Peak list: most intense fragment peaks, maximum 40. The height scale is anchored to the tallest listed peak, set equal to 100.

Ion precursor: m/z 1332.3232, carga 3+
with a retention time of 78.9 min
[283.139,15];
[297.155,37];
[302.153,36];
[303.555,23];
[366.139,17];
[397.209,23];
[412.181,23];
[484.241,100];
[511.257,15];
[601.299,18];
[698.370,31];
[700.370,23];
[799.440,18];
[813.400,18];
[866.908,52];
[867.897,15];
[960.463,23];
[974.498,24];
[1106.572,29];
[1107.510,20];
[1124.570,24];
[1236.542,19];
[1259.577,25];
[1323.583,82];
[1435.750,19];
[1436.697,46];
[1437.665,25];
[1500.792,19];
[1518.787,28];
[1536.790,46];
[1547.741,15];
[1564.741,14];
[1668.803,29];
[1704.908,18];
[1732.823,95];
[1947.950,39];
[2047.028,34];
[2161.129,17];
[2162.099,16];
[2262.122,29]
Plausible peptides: {"VMAVDALVTSHPLTTPANEVNTPAQISEM[+15.9949]FDTISYSK at M+1": "fairly high, 90%"}
Chemical formula: C174H277N43O60S2; Matched intensity: 84%; Order taken from the database: V1-A3, V4-L7, S10-H11, P12-T14, P16-A17, N18-E19, P23-A24, Q25-I26, T32-I33, Y35-K37
Identified fragments:
int(PAN)	283.139
int(PAQ)	297.155
b(3)	302.153
y(3)	397.209
int(PANE)	412.181
y(4)	484.241
y(6)	698.370
b(7)	700.370
b(8)	799.440
y(7)	813.400
y(15)^2+	866.908
y(8)	960.463
b(19)^2+	974.498
b(11)-H2O	1106.572
y(9)	1107.510
b(11)	1124.570
y(10)	1236.542
y(11)-CH4SO	1259.577
y(11)	1323.583
b(14)	1435.750
b(15)-H2O	1518.787
b(15)	1536.790
y(28)^2+	1547.741
y(13)	1564.741
y(15)-CH4SO	1668.803
b(17)	1704.908
y(15)	1732.823
b(19)	1947.950
b(20)	2047.028
b(21)	2161.129
b(22)	2262.122

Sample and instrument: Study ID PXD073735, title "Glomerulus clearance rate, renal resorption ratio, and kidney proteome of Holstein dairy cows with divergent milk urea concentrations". The sample was prepared from Bos taurus. The sample: strain: German Holstein; material: kidney cortex and medulla; medium: total mixed ration, 15% crude protein. Enzyme: trypsin. Tandem mass spectra were obtained on Q Exactive HF.